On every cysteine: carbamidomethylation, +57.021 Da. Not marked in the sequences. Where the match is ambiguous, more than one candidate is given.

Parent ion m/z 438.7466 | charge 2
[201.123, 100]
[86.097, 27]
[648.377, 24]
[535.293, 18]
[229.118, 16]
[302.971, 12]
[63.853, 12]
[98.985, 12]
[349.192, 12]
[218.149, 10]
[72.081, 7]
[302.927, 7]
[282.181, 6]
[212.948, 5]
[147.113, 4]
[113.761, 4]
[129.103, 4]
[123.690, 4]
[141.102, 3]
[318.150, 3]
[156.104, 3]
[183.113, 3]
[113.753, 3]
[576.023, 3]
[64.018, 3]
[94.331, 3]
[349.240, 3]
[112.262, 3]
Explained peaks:
- 147.113: y1
- 218.149: y2
- 349.192: y3
- 535.293: y5
- 648.377: y6
- 229.118: b2
- 129.103: y1-H2O
- 201.123: a2
- 318.150: int. SVM
- 72.081: V immonium
- 86.097: L/I immonium
Likeliest peptide: DILSVMAK
Chance of being right: 0.99
Calculated mass: 875.4786 Da
Precursor error: +0.0 ppm
Cleavages seen: 5 of 7
Source protein: Phosphorylase b kinase regulatory subunit alpha, liver isoform (PHKA2, P46019)
Residues: 698-705
Observed mass: 875.479 Da
Order taken from the database: D1-I2, S4-V5

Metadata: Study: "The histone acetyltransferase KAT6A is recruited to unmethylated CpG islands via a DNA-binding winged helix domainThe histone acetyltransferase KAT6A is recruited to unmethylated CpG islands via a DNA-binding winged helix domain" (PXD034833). Source organism: Homo sapiens. Recorded for this sample: strain: HEK293; material: cells; extract: FLAG immunoprecipitation. Peptides were generated by digestion with trypsin. Which instrument and fragmentation? Q Exactive HF and HCD.